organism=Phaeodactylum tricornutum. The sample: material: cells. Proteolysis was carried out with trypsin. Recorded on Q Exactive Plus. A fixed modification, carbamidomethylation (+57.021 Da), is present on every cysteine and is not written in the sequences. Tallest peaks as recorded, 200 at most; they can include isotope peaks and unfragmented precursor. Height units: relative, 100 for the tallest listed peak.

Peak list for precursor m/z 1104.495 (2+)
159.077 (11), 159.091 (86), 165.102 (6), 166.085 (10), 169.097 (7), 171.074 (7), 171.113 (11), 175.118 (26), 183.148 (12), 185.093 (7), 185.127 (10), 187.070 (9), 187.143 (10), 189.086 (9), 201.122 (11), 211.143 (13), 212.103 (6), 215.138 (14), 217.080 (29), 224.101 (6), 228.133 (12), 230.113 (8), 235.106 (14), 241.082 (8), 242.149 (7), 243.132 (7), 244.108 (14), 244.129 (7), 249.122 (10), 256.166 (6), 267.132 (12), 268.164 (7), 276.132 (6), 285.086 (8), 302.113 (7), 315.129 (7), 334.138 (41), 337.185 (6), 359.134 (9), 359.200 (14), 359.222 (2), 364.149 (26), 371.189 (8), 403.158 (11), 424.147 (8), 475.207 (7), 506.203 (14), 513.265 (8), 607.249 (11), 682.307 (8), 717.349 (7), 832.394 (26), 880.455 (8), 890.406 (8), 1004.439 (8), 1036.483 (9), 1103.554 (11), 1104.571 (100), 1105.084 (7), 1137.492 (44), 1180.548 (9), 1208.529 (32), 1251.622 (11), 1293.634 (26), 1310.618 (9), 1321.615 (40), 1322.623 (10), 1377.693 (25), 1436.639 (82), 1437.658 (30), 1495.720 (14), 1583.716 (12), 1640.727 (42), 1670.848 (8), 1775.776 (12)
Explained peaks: 159.077 a(2), 159.091 imm(W), 166.085 y(1), 185.127 int AI, 187.070 b(2), 189.086 int DT-28, 217.080 int DT, 244.108 int GW, 249.122 y(2)-18, 267.132 y(2), 302.113 int WD, 334.138 b(3), 359.134 int GWD, 364.149 y(3)-18, 403.158 int WDT, 506.203 int DFGW, 607.249 y(5)-18, 890.406 b(8)-18, 1137.492 b(10), 1208.529 b(11), 1321.615 b(12), 1322.623 b(12) isotope, 1436.639 b(13), 1583.716 b(14), 1640.727 b(15), 1775.776 y(15)
Leading candidate: GEFVGDFRNDAIDFGWDTF
Estimated confidence: 90%
PTMs: none
Molecular formula: C102H134N24O32
Monoisotopic mass: 2206.9596 Da
Matched intensity: 50%
Cleavages seen: 11 of 18
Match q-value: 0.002
Termini: one end was not made by the enzyme
Residues whose order the peaks leave open: G1-E2, G5-D10, W16-D17